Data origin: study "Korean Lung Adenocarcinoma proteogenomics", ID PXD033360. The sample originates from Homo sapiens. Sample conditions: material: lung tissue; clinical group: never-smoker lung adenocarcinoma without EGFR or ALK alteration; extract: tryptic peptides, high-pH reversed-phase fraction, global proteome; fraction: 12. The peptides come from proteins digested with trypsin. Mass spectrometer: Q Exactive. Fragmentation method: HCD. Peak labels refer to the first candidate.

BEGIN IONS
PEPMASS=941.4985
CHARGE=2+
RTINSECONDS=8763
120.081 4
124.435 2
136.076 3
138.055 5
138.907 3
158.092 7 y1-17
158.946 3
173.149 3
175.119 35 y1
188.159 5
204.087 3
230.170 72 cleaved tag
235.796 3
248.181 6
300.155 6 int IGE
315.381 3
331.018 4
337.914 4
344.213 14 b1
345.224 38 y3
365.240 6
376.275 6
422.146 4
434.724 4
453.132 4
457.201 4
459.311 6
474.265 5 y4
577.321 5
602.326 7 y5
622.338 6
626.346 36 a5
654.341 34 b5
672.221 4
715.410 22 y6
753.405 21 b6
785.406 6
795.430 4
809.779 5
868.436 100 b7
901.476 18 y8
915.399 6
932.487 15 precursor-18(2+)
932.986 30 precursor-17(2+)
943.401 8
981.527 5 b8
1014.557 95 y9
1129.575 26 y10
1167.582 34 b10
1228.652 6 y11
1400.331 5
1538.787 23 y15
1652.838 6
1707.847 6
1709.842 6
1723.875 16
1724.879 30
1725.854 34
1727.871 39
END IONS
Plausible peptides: {"[+229.1629]-NGD[-18.0106]GVVDIGELQEGLR": "85%"}
Chemical formula: C77[13C]4H133N22[15N]O28 | Error: +1.6 ppm | Share of listed intensity explained: 71% | Bonds covered: 10 of 15 | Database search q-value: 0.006 | Taxon: Homo sapiens | Measured neutral mass: 1880.982 Da